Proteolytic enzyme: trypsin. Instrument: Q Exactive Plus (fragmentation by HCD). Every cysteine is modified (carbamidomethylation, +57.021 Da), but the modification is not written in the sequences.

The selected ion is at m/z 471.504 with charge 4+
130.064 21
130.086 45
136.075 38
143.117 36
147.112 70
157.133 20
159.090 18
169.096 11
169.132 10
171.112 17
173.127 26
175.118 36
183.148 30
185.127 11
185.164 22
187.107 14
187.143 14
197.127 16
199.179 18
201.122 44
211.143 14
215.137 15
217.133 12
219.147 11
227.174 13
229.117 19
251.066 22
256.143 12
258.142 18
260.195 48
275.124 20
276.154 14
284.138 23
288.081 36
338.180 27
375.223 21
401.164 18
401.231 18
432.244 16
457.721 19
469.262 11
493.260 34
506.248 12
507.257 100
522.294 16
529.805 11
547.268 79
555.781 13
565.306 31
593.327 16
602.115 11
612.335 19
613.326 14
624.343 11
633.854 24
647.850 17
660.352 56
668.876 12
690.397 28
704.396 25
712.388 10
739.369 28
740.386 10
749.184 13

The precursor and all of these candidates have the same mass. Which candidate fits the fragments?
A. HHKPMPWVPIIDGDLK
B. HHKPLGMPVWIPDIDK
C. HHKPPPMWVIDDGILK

A

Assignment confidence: confident, 99%
Peak labels: y1 +K at 147.112 | y2 +L at 260.195 | y3 +D at 375.223 | y4 +G at 432.244 | y5 +D at 547.268 | y6 +I at 660.352 | b2 +HH at 275.124 | b7^2 at 457.721 | b8^2 +V at 507.257 | b9^2 +P at 555.781 | b10^2 +I at 612.335 | b11^2 +I at 668.876 | y1-NH3 at 130.086 | int(DGD) at 288.081 | int(IDGD) at 401.164 | imm W at 159.090